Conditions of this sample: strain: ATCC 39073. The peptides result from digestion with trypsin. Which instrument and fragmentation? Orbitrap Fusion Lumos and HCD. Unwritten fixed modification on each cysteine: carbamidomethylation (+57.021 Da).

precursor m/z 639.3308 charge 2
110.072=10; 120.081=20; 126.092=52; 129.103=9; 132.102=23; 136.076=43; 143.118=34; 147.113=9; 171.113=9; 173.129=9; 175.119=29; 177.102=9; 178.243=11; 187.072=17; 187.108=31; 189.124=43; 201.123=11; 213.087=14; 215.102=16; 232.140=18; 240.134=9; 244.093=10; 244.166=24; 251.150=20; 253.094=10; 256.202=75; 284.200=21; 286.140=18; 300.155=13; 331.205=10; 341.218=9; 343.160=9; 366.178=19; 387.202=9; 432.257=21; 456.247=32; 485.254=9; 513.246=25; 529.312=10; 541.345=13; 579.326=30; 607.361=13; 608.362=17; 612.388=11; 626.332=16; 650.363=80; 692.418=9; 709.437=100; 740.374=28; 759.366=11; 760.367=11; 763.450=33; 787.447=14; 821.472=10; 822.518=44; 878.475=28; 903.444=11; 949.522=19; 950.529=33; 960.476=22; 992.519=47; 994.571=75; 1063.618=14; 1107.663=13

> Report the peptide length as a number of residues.
12 amino acid residues.

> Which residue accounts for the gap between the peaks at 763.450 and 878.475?
A residue mass of 115.027, that of aspartate (D), matches the observed gap of 115.025.

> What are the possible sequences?
DGINDIAFTVGR
Confidence in the match: firm, 99%

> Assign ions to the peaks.
650.363 y6
992.519 y9
763.450 y7
456.247 internal-INDI
579.326 y5
175.119 y1
878.475 y8
432.257 y4
120.081 imm(F)
286.140 b3
232.140 y2
300.155 internal-DIA
343.160 internal-IND